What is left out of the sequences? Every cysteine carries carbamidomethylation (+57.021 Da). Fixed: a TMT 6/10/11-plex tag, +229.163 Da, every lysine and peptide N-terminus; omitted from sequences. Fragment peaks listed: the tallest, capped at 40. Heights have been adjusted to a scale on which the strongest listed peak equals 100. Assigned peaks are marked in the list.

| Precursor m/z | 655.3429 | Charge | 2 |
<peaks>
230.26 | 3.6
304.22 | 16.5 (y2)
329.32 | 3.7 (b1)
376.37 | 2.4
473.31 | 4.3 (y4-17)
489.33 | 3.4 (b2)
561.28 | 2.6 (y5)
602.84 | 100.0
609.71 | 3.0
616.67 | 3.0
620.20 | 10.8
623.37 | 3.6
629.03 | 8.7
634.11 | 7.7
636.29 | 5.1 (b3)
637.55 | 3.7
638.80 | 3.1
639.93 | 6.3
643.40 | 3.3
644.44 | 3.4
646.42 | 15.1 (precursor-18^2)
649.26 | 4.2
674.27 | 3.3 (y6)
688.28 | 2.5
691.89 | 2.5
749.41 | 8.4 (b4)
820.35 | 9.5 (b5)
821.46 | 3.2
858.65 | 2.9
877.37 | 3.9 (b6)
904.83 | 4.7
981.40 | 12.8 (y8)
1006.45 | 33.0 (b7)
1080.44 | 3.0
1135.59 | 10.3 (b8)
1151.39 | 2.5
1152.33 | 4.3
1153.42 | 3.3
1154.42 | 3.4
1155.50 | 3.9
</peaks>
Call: VCFLAGEER (99%)
Elemental formula: C54[13C]4H93N14[15N]O17S; Explained intensity: 39%; Backbone bonds with an ion: 8 of 8; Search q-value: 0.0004; Source protein: Voltage-dependent calcium channel gamma-5 subunit (Cacng5, Q8VHW4)

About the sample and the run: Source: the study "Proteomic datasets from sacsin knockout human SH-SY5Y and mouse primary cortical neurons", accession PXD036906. Organism of origin: Mus musculus. Digestion of the proteins employed trypsin. Fragmentation: CID. Low-resolution MS/MS; allow 0.5 m/z on fragment masses.